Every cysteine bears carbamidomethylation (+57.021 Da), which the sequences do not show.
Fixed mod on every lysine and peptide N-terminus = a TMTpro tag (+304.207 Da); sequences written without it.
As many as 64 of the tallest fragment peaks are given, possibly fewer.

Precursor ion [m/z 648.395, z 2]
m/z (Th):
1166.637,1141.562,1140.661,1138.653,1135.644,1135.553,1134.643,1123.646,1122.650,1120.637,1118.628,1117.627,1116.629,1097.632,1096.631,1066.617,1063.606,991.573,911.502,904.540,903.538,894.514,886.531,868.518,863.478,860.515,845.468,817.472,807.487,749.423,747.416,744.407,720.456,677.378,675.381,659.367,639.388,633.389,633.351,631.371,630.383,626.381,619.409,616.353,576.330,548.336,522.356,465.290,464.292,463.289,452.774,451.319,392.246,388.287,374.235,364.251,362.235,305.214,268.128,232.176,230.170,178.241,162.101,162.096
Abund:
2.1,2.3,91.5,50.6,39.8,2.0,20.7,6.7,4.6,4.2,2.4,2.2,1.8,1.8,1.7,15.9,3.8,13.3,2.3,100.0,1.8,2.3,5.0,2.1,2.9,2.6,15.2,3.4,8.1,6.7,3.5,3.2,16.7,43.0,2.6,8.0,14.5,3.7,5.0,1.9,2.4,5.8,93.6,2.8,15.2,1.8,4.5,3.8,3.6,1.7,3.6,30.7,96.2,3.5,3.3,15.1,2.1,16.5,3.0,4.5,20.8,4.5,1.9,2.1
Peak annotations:
305.214,whole tag
364.251,a1
392.246,b1
451.319,y1
452.774,y6²⁺
522.356,y2
548.336,a3
576.330,b3
619.409,y3
639.388,parent-H2O²⁺
659.367,b4-H2O
677.378,b4
720.456,y4
807.487,y5
817.472,a6
845.468,b6
886.531,y6-H2O
904.540,y6
Top hit: SPSTPAK - high, 99%
Chemical formula: C45[13C]14H100N10[15N]4O17
Calculated monoisotopic mass: 1294.7742 Da
Source protein: Myb-binding protein 1A (MYBBP1A, Q9BQG0)
Taxon: Homo sapiens
Precursor neutral mass: 1294.775 Da

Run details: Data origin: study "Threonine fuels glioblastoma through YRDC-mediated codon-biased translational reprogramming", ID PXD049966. The sample derives from Homo sapiens. Conditions of this sample: strain: GSC456; material: glioblastoma stem cells; health: glioblastoma; fraction: 04. The protease used was trypsin. Acquired on Orbitrap Fusion Lumos with HCD.